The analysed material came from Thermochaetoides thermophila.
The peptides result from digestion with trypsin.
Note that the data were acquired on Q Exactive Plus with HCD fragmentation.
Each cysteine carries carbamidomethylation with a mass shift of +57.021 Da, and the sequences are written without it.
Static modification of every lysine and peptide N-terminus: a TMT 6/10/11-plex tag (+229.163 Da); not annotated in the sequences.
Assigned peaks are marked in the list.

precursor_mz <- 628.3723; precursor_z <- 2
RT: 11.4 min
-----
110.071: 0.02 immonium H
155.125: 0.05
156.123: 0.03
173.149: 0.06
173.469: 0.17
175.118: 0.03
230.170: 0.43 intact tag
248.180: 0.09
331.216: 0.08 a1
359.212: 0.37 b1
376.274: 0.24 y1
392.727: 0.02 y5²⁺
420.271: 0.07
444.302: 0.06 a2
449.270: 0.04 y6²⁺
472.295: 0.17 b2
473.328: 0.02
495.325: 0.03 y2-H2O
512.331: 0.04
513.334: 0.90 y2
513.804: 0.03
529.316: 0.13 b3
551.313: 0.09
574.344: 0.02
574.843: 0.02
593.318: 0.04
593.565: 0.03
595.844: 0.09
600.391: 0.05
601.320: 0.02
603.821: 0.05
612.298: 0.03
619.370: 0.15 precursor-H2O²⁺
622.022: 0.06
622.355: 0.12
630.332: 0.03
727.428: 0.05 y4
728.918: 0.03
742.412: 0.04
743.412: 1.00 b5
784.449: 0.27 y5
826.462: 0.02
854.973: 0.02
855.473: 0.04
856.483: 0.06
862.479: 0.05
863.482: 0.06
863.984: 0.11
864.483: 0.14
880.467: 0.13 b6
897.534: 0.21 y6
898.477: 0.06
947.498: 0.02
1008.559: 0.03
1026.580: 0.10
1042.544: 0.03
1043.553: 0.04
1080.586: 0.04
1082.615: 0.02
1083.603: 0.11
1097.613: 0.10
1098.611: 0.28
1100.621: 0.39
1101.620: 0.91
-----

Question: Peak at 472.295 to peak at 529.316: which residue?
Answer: Delta = 57.021; match: glycine (G) (residue mass 57.021).

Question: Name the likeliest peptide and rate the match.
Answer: EIGVDHK (high, 95%)

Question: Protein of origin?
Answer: Dl-glycerol-3-phosphatase-like protein (CTHT_0059930, G0SEW4, Chaetomium thermophilum), residues 45 to 51.

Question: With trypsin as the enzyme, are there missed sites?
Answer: Missed sites: 0.

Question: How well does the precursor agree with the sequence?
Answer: The m/z calculates to 628.3742, so the error is -3.0 ppm.

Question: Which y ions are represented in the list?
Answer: y1, y2, y4, y5 and y6.